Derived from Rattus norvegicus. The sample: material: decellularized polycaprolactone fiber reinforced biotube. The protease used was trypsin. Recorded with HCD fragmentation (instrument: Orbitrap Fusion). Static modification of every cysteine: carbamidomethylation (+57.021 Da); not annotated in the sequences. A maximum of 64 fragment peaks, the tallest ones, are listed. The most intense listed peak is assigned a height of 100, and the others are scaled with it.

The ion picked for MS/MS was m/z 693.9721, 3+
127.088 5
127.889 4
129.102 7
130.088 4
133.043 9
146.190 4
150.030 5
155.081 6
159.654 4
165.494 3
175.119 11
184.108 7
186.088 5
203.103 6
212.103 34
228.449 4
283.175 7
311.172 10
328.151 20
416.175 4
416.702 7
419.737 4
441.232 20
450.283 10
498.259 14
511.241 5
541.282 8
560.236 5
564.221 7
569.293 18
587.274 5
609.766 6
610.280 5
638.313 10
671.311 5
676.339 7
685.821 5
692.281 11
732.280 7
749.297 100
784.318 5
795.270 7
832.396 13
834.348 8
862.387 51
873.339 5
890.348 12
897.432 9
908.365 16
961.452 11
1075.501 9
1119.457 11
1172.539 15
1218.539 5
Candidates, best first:
1) TTGQCSCLPNVIGQNCDR, 0.99
Modified residues: only the fixed ones
Matched intensity: 58%
Backbone bonds with an ion: 10 of 17
From protein: Laminin subunit beta-1 (Lamb1, A0A8I5ZQ25)
Protein's organism: Rattus norvegicus
Stretches of unproven order: G3-C7, N15-D17
Identified fragments:
175.119: y1
564.221: y4
692.281: y5
749.297: y6
862.387: y7
961.452: y8
1075.501: y9
1172.539: y10
203.103: b2
795.270: b7
908.365: b8
1119.457: b10
1218.539: b11
732.280: y6-NH3
890.348: b8-H2O
184.108: int(PN-CO)
186.088: int(GQ)
212.103: int(PN)
311.172: int(PNV)
133.043: immonium C(cam)